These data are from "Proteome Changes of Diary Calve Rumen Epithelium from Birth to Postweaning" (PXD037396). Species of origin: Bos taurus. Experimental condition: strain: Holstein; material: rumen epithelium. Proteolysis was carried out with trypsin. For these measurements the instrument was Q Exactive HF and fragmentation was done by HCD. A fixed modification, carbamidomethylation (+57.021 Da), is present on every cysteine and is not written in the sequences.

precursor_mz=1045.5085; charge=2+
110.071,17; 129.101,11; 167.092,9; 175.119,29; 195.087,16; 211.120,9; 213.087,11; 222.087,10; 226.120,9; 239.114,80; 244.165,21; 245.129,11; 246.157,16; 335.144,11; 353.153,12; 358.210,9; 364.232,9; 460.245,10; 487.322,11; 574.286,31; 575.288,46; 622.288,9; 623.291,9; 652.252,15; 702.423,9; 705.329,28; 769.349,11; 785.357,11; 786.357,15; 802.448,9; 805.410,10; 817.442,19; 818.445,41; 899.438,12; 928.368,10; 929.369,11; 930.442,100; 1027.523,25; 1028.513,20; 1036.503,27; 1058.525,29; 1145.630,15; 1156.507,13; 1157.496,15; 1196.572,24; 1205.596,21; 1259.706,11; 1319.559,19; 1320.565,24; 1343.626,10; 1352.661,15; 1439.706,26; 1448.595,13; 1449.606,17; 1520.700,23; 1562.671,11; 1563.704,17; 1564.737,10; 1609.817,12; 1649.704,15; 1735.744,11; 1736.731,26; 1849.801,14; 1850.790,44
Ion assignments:
| m/z | ion |
|---|---|
| 175.12 | y1 |
| 213.09 | b2-H2O |
| 705.33 | y6 |
| 805.41 | y14 2+ |
| 930.44 | y8 |
| 1036.50 | prec-H2O 2+ |
| 1058.53 | y9 |
| 1205.60 | y10 |
| 1352.66 | y11 |
| 1439.71 | y12 |
| 1609.82 | y14 |
Proposed peptide: ETSYGLSFFKPQPGNFDR (90%)
Precursor mass error: +5.7 ppm
Cleavages seen: 8 of 17
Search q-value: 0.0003
Source protein: Sorting and assembly machinery component 50 homolog (SAMM50, Q2HJ55)
Location: 169-186
Taxon: Bos taurus
Neutral mass: 2089.002 Da